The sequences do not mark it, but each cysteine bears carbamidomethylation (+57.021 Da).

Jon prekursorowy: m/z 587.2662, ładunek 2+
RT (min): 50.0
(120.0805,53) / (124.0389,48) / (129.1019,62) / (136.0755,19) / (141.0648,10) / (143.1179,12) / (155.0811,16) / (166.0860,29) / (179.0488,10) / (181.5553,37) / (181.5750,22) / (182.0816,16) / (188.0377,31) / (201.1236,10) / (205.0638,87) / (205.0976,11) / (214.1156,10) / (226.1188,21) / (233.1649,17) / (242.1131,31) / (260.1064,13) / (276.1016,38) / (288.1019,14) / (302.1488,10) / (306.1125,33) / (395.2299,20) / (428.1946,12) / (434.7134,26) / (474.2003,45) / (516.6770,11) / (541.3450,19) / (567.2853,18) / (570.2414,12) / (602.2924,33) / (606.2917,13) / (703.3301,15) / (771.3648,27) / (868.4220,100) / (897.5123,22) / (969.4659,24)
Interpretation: GM(ox)TPGFGDKTF (confidence 0.99)
Formula: C52H76N12O17S | Precursor mass error: +0.5 ppm | Explained intensity: 56% | Bond coverage: 6 of 10 | From protein: Glutamate dehydrogenase 1, mitochondrial (GLUD1, P00367) | Location: 294-304 | Observed mass: 1172.518 Da | Order not shown by the fragments: G1-M2, G5-F6, G7-D8, K9-T10
Peak assignments:
868.4220	y8
205.0638	b2
120.0805	immonium F
474.2003	int. PGFGD
602.2924	int. PGFGDK
306.1125	b3
242.1131	b3-CH4SO
166.0860	y1
771.3648	y7
434.7134	y8^2
969.4659	y9
395.2299	y3
567.2853	y5
155.0811	int. PG
288.1019	b3-H2O
205.0976	int. GF
302.1488	int. PGF
141.0648	b2-CH4SO

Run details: Taxonomy: Homo sapiens. Cleavage enzyme: chymotrypsin. Mass spectrometer Orbitrap Eclipse, fragmentation HCD.